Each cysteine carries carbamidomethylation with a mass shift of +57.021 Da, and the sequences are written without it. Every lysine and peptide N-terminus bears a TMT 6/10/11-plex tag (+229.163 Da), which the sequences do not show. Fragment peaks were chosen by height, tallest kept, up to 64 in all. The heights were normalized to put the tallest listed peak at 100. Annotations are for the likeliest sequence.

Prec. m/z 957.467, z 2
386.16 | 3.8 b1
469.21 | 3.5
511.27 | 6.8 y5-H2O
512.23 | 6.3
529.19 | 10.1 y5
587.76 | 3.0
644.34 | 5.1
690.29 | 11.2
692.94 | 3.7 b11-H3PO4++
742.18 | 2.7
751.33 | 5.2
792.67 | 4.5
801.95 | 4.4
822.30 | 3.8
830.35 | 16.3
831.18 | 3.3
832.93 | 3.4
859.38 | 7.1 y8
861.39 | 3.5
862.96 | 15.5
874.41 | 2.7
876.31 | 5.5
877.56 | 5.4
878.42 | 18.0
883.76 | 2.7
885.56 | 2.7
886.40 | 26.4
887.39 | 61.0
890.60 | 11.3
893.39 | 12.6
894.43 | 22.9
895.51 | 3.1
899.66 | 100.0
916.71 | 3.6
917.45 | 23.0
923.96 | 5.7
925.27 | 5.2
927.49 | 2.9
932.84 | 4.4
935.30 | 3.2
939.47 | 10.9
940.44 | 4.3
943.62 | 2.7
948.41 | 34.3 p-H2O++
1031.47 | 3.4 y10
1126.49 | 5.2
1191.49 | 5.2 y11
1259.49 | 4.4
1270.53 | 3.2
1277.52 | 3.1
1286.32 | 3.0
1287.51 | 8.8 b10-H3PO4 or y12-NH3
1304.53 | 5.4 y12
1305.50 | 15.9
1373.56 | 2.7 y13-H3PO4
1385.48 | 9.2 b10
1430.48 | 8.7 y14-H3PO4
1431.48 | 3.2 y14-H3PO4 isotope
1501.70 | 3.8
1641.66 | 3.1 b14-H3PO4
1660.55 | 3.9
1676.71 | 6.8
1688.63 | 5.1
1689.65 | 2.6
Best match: RGS[+79.9663]LCATCGLPVTGR, firm, 99%
Modified residues: phosphorylation on S3
Share of listed intensity explained: 19%
Backbone bonds with an ion: 6 of 14
Protein match: Transforming growth factor beta-1-induced transcript 1 protein (TGFB1I1, O43294)
Location: 401-415
Precursor neutral mass: 1912.919 Da
Residues the ladder does not order: G2-S3, A6-T7, C8-L10, P11-R15

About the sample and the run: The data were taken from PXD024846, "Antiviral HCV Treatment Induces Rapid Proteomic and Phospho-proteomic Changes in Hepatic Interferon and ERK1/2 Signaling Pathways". The sample comes from Homo sapiens. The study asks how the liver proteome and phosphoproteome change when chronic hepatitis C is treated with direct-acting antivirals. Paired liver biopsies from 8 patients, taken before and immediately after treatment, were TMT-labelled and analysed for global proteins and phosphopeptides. Conditions of this sample: material: liver biopsy; clinical group: chronic hepatitis C virus infection; treatment: before and after direct-acting antiviral therapy mixed in TMT plex. Data acquired on Orbitrap Fusion. The fragment scans are low resolution (about ±0.5 m/z).